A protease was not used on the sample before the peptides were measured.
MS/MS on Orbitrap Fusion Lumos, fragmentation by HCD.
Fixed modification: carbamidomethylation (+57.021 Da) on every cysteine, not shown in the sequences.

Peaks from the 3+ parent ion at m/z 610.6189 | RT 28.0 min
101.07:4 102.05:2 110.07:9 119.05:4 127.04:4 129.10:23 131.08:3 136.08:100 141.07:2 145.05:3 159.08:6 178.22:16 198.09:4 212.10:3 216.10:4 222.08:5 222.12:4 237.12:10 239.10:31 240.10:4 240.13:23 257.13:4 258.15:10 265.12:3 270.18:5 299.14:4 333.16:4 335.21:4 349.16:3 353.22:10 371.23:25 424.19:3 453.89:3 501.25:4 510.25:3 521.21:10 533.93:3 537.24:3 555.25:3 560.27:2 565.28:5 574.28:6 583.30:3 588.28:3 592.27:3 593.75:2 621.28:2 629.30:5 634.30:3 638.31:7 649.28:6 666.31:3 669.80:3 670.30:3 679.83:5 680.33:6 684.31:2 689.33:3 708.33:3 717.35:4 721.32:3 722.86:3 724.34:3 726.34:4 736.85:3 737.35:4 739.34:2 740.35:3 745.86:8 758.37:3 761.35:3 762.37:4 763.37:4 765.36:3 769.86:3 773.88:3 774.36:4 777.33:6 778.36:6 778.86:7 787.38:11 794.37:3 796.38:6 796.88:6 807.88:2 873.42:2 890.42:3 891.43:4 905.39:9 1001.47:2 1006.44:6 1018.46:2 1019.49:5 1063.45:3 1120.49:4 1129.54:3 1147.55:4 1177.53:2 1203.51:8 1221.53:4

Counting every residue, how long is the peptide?
The peptide has 18 residues.

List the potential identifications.
EKLPGGHGDQQQTGGTYG
Confidence: 99%
Lower-ranked matches: none found

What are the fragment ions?
239.10  y2
258.15  b2
371.23  b3
891.43  b9
1019.49  b10
510.25  b10^2+
1147.55  b11
574.28  b11^2+
638.31  b12^2+
717.35  b14^2+
745.86  b15^2+
796.38  b16^2+
721.32  y15-H2O^2+
240.13  b2-H2O
353.22  b3-H2O
873.42  b9-H2O
501.25  b10-H2O^2+
1129.54  b11-H2O
565.28  b11-H2O^2+
629.30  b12-H2O^2+
679.83  b13-H2O^2+
736.85  b15-H2O^2+
787.38  b16-H2O^2+
102.05  a1
131.08  internal TG-CO
141.07  internal TG-H2O
159.08  internal TG
198.09  internal TGG-H2O
212.10  internal PGG
216.10  internal TGG
237.12  internal TY-CO
257.13  internal QQ
265.12  internal TY
349.16  internal PGGH
521.21  internal PGGHGD
101.07  immonium Q
110.07  immonium H
136.08  immonium Y
680.33  b13-H2O^2+ M+1
737.35  b15-H2O^2+ M+1
796.88  b16^2+ M+1

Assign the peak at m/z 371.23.
The identity of the m/z 371.23 peak is b3: the first 3 residues (EKL), charge 1+.

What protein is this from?
Predicted protein (F2CRC9, Hordeum vulgare), residues 85 to 102 (not unique: other genes encoding it, 1).